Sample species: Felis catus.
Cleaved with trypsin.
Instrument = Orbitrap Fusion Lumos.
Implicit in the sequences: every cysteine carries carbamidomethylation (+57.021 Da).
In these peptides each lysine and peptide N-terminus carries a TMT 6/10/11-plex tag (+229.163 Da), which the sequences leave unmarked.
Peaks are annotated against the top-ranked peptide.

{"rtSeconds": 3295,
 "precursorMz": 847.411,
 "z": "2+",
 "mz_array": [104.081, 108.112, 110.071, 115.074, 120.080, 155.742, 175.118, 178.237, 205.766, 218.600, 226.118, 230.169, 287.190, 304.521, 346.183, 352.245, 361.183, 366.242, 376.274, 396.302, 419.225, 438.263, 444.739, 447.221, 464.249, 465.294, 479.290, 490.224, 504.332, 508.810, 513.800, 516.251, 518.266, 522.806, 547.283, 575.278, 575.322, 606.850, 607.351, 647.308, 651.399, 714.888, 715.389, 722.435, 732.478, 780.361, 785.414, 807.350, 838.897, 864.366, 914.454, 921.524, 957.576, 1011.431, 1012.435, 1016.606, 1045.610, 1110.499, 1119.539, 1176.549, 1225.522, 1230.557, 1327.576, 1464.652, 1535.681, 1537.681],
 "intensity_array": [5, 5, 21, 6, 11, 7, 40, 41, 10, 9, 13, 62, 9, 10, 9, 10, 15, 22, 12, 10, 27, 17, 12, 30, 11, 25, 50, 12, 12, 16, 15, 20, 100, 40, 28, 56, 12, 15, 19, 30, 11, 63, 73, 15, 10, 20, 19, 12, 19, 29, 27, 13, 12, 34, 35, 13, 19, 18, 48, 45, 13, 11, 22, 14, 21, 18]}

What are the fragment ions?
175.118 is y1 +R, 346.183 is y3 +GN, 518.266 is y5 +AT, 780.361 is y7 +FD, 1119.539 is y10 +PIE, 287.190 is b1 +G, 447.221 is b2 +C, 575.278 is b3 +Q, 785.414 is b5 +PI, 914.454 is b6 +E, 1176.549 is b8 +FD, 1230.557 is b9-NH3, 419.225 is a2, 547.283 is a3, 838.897 is precursor-NH3 2+, 120.080 is F immonium, 230.169 is tag ion

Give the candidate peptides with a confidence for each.
1. GCQPIEFDATGNR [near certain]

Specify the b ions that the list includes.
b1, b2, b3, b5, b6 and b8.

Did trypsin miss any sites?
Zero missed sites.

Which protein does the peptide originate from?
Integrin subunit alpha V (ITGAV, A0ABI7YCS4), residues 95 to 107.

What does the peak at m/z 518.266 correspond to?
The ion y5 gives the peak at m/z 518.266; it corresponds to the last 5 residues (ATGNR), charge 1+.